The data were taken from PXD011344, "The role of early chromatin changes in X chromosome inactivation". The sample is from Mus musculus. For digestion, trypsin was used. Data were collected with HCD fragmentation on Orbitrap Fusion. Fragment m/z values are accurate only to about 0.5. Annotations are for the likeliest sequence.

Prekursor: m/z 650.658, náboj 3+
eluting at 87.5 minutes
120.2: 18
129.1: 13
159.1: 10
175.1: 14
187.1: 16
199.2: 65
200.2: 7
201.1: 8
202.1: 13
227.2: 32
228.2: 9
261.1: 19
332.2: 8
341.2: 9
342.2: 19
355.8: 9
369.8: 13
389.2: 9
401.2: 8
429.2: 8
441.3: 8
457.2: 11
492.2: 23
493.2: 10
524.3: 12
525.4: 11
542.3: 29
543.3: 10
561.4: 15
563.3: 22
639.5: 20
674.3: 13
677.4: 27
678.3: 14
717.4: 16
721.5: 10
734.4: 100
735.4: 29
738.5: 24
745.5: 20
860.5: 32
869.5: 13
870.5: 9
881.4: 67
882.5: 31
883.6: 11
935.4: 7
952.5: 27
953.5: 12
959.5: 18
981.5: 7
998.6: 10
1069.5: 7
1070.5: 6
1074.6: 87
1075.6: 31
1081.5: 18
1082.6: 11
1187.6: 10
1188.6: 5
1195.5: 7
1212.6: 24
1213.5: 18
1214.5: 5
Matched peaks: y1+ at 175.1; y3+ at 389.2; y4+ at 492.2; y5+ at 563.3; y6+ at 677.4; y7+ at 734.4; y8+ at 881.4; y8++ at 441.3; y9+ at 952.5; y10+ at 1081.5; y11+ at 1212.6; b2+ at 227.2; b3+ at 341.2; b5+ at 542.3; b6+ at 639.5; b7+ at 738.5; b8+ at 869.5; b9+ at 998.6; b10+ at 1069.5; y7-NH3+ at 717.4; y9-NH3+ at 935.4; y11-NH3+ at 1195.5; b5-H2O+ at 524.3; b9-NH3+ at 981.5; a2+ at 199.2; F immonium at 120.2; y4+ isotope at 493.2; b5+ isotope at 543.3; y6+ isotope at 678.3; y7+ isotope at 735.4; b8+ isotope at 870.5; y8+ isotope at 882.5; y9+ isotope at 953.5; b10+ isotope at 1070.5; y10+ isotope at 1082.6; y11+ isotope at 1213.5
Best match: ILNSNPVMEAFGNACTLR, probability 99%
Mods: none; Calculated monoisotopic mass: 1948.9499 Da; Bond coverage: 14 of 17; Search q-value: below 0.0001; Precursor neutral mass: 1948.952 Da; Order taken from the database: S4-N5, T16-L17